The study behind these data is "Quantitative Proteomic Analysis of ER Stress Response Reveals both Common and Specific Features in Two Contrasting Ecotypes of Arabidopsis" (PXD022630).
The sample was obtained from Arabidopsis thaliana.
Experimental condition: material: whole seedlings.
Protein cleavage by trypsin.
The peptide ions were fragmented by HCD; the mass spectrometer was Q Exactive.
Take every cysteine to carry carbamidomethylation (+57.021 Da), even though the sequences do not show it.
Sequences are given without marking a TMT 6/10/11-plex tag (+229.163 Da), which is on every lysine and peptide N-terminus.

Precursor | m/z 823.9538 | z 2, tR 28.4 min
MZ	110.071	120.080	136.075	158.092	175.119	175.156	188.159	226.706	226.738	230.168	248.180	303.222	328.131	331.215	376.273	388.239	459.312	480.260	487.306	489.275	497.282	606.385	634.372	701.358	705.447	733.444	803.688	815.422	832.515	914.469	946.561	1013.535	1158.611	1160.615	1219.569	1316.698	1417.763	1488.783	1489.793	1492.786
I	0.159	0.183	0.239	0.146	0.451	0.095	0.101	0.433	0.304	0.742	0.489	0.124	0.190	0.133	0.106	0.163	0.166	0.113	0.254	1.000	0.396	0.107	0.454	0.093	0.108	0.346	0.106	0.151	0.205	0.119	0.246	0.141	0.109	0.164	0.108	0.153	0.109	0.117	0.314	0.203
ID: TGVFVVNPDGSGLR, near certain
Molecular formula: C70[13C]4H120N19[15N]O22
Calculated mass: 1645.8991 Da
Precursor error: -3.6 ppm
Bond coverage: 9 of 13
Protein match: (thale cress) hypothetical protein (At1g21670, A0A178WNC1)
Residues: 418-431
Peptide ends: one end was not made by the enzyme
Stretches of unproven order: P8-D9, G10-L13
Peak labels: y1 (175.119); y5 (489.275); y7 (701.358); y9 (914.469); y10 (1013.535); y11 (1160.615); y13 (1316.698); b1 (331.215); b2 (388.239); b3 (487.306); b4 (634.372); b5 (733.444); b6 (832.515); b7 (946.561); b9 (1158.611); y1-NH3 (158.092); a1 (303.222); a3 (459.312); a4 (606.385); a5 (705.447); immonium F (120.080); cleaved tag (230.168)